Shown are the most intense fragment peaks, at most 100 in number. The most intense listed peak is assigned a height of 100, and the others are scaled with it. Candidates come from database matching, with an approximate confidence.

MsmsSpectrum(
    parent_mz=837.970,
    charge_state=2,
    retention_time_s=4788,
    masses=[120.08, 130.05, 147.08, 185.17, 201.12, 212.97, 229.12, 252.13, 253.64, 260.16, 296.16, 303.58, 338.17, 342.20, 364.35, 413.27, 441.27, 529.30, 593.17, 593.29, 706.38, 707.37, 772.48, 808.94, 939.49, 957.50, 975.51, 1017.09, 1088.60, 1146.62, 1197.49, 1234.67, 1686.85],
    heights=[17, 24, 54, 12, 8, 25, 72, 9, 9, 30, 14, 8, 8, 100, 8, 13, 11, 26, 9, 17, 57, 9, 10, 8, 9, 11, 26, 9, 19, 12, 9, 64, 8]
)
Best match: VELVPPTPAEIPTAIQ
Conf.: fairly confident, 90%
Molecular formula: C77H127N17O24; Monoisotopic mass: 1673.9240 Da; Share of listed intensity explained: 60%; Bonds covered: 6 of 15; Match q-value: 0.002; Neutral mass: 1673.925 Da; Specificity: one end was not made by the enzyme; Order not fixed by the main ion series: V1-E2, P5-I11, P12-A14
Matched peaks: 130.05 y1-NH3, 147.08 y1, 201.12 a2, 229.12 b2, 260.16 y2, 296.16 PPT internal, 342.20 b3, 413.27 a4, 441.27 b4, 529.30 y5, 593.29 PPTPAE internal, 1234.67 y12

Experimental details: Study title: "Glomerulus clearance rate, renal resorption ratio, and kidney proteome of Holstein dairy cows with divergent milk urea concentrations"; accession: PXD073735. Organism: Bos taurus. Sample details: strain: German Holstein; material: kidney cortex and medulla; medium: total mixed ration, 15% crude protein. The peptides result from digestion with trypsin. The measurements were made on Q Exactive HF.